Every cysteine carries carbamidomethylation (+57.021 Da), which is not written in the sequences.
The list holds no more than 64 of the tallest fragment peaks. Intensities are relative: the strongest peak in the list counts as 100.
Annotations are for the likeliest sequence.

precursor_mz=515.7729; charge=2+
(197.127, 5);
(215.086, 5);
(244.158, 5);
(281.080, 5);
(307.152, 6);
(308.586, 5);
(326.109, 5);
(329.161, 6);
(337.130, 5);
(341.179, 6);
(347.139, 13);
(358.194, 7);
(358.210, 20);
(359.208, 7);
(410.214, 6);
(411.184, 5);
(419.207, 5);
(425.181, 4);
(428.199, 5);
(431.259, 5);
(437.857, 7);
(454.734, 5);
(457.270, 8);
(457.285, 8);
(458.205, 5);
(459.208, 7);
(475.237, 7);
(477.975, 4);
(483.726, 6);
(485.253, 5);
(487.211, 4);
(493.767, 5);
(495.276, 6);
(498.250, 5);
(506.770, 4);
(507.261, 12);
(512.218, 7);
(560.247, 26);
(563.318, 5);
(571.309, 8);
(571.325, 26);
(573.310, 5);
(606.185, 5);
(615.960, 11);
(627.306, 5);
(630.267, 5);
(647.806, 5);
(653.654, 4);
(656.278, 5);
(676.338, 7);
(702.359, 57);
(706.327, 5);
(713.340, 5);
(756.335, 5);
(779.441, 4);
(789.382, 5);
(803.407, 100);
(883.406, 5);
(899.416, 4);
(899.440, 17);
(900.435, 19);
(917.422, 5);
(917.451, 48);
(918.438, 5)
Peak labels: 358.210 -> y3 +NPK | 457.270 -> y4 +V | 571.325 -> y5 +N | 702.359 -> y6 +M | 803.407 -> y7 +T | 917.451 -> y8 +N | 341.179 -> y3-NH3 | 899.440 -> y8-H2O | 900.435 -> y8-NH3 | 506.770 -> parent-H2O++ | 507.261 -> parent-NH3++ | 347.139 -> int. NTM
Top hit: INTMNVNPK
Confidence in the match: secure, 99%
Also possible: none in contention
Monoisotopic mass: 1029.5277 Da | Precursor error: +3.4 ppm | Bonds covered: 6 of 8 | Protein match: PCI domain-containing protein (NEF87_003698, A0ABY6HV68) | Neutral mass: 1029.531 Da

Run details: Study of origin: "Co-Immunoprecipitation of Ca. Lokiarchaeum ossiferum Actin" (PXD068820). Sample species: Candidatus Lokiarchaeum ossiferum. Experimental condition: material: formaldehyde-crosslinked cell lysate; treatment: anti-Lokiactin antibody pull-down; extract: immunoprecipitation, on-bead digest. Cleavage enzyme: trypsin. Mass spectrometer used: timsTOF HT.